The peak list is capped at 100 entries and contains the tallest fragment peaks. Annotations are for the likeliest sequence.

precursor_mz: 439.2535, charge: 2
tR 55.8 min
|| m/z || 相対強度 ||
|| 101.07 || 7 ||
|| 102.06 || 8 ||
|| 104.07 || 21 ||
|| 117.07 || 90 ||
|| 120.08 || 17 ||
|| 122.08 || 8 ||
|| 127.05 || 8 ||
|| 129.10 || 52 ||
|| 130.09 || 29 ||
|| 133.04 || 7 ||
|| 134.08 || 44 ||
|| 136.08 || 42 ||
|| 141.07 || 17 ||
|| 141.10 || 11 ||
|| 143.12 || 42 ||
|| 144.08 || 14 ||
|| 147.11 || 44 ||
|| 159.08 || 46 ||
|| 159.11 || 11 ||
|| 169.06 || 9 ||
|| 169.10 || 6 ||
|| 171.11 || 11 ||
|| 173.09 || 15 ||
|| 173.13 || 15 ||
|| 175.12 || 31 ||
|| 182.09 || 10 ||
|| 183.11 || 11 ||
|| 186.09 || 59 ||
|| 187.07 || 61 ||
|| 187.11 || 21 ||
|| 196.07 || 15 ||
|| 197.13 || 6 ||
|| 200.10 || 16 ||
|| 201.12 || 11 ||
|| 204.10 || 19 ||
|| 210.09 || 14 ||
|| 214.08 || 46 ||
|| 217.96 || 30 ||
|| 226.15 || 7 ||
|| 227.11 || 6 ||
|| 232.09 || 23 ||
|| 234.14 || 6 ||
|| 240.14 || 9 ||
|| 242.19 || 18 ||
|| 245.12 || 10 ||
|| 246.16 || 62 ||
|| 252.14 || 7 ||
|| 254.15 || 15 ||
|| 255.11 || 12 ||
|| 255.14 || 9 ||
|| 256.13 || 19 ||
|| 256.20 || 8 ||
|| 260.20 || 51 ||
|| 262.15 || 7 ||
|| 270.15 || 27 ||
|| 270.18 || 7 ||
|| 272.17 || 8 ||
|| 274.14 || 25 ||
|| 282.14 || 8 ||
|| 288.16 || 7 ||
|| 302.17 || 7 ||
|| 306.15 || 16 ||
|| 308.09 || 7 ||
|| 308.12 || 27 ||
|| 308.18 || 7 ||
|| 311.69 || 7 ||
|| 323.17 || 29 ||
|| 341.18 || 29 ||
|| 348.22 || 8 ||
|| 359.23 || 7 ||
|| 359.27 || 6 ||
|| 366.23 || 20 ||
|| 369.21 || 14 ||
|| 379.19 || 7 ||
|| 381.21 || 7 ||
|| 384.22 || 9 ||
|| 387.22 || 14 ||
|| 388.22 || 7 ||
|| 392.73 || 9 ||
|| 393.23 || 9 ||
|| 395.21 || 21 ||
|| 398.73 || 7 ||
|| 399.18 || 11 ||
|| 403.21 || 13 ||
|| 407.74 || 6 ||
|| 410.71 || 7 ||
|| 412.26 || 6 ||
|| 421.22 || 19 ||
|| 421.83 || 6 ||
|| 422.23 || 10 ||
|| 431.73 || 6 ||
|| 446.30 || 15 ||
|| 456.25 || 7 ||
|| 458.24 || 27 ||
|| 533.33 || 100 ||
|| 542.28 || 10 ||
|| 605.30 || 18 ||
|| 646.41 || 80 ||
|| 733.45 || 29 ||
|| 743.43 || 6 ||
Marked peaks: 117.07 a(1), 129.10 y(1)-18, 130.09 y(1)-17, 147.11 y(1), 204.10 a(2), 214.08 b(2)-18, 232.09 b(2), 242.19 y(2)-18, 256.13 int(SSV-18), 260.20 y(2), 270.15 int(SIS-18), 274.14 int(SSV), 288.16 int(SIS), 359.27 y(3), 387.22 int(ISSV), 533.33 y(5), 646.41 y(6), 733.45 y(7)
Plausible peptides:
  [Carbamidomethyl]-SSISSVLK [90%]
Calculated monoisotopic mass: 876.4916 Da; Mass error: +0.9 ppm; Intensity explained: 35%; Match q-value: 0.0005; Neutral mass: 876.492 Da; Residues whose order the peaks leave open: none

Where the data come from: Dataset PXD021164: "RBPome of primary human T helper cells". This sample is of Homo sapiens origin. Sample conditions: material: CD4+ T helper cells (TH0 culture); treatment: UV crosslinking; extract: oligo-dT RNA interactome capture eluate, RNase treated. The digestion used trypsin. MS2 spectra: HCD, acquired on Q Exactive HF.